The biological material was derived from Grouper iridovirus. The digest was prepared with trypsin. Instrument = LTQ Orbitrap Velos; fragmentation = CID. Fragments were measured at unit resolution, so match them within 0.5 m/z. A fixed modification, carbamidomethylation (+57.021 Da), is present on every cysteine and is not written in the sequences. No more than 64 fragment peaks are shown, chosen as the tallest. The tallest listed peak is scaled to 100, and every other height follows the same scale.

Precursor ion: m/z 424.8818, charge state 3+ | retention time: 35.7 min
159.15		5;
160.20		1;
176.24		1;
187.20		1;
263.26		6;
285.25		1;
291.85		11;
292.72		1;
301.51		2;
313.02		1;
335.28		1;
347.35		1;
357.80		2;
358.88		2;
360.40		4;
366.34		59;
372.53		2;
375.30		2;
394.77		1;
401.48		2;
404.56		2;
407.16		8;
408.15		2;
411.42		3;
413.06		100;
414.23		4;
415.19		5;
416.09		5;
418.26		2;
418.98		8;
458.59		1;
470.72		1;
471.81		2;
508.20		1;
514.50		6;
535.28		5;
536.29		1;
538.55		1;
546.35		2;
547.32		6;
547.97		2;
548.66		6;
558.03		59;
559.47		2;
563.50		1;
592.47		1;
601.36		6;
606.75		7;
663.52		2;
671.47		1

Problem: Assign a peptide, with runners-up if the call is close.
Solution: ASSSLILHCER - 95%

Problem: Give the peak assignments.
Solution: 159.15 -> b2; 366.34 -> y9-18^3; 514.50 -> y8^2; 558.03 -> y9^2

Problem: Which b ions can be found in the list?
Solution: b2.